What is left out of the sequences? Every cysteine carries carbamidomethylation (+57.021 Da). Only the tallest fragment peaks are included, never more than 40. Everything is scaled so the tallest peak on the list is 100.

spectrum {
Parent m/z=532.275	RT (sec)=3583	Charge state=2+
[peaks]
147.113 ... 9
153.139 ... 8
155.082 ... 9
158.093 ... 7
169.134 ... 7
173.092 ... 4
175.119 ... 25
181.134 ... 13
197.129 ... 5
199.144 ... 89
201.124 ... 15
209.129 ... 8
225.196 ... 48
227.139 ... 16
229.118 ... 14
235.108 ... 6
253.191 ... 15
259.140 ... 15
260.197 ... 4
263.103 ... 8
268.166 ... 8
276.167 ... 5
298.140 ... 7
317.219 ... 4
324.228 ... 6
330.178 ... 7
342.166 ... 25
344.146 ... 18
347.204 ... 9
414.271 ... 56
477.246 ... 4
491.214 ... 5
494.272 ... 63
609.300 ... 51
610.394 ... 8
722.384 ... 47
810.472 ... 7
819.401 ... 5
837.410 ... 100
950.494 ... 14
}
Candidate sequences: {"[Acetyl]-ALDIDFATR": 0.99}
Modifications: acetylation on the N-terminus; Chemical formula: C47H74N12O16; Theoretical neutral mass: 1062.5346 Da; Share of listed intensity explained: 73%; Bonds covered: 8 of 8; Residues the ladder does not order: none
What each peak is: 837.410: y7, 199.144: a2, 494.272: y4, 609.300: y5, 722.384: y6, 175.119: y1, 342.166: b3, 344.146: internal DID, 227.139: b2, 259.140: y2-NH3, 201.124: internal LD-CO, 229.118: internal LD, 950.494: y8, 155.082: internal AT-H2O, 347.204: y3, 209.129: b2-H2O, 263.103: internal DF, 330.178: y3-NH3, 158.093: y1-NH3, 235.108: internal DF-CO, 819.401: y7-H2O, 276.167: y2, 491.214: internal DIDF, 173.092: internal AT, 477.246: y4-NH3

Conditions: Sample source (organism): Homo sapiens. Recorded for this sample: clinical group: histologically normal; time: fetal; material: gut; extract: SDS-PAGE gel protein fractionation; method: gel fractionation, LTQ Orbitrap Velos; fraction: 23. Proteins were cut into peptides with trypsin. The fragments were produced by HCD.